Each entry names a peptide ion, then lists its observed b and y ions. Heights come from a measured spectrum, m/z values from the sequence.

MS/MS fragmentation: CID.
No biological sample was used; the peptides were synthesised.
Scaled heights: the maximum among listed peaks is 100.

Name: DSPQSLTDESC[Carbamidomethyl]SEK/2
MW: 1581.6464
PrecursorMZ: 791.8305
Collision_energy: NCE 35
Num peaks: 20
363.187 2 y3
428.178 3 b4
515.210 2 b5
523.218 4 y4
610.250 25 y5
628.294 10 b6
642.275 2 y11^2
690.801 100 y12^2
729.341 7 b7
734.317 3 y13^2
739.293 7 y6
844.368 1 b8
854.320 12 y7
955.367 44 y8
973.411 5 b9
1060.443 3 b10
1068.451 8 y9
1155.483 12 y10
1220.474 2 b11
1436.548 2 b13

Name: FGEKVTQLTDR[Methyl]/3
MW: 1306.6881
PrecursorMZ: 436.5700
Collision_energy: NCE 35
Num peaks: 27
189.135 8 y1
203.108 4 y3^2
205.097 13 b2
231.621 1 b4^2
259.650 10 y4^2
281.155 1 b5^2
304.162 15 y2
323.680 6 y5^2
331.679 6 b6^2
334.140 4 b3
374.203 15 y6^2
395.708 46 b7^2
405.209 100 y3
423.738 8 y7^2
452.250 20 b8^2
462.235 3 b4
487.785 9 y8^2
502.774 18 b9^2
518.293 72 y4
552.306 37 y9^2
560.288 10 b10^2
561.303 19 b5
580.817 74 y10^2
646.352 5 y5
662.351 11 b6
790.409 24 b7
903.493 3 b8

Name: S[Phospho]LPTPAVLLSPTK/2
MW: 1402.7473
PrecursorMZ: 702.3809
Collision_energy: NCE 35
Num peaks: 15
281.090 4 b2
345.213 6 y3
432.245 18 y4
463.289 2 y9^2
479.190 4 b4
545.329 4 y5
562.340 100 y11^2
658.413 15 y6
746.348 2 b7
757.482 3 y7
925.572 23 y9
972.517 1 b9
1026.619 5 y10
1059.549 1 b10
1123.672 20 y11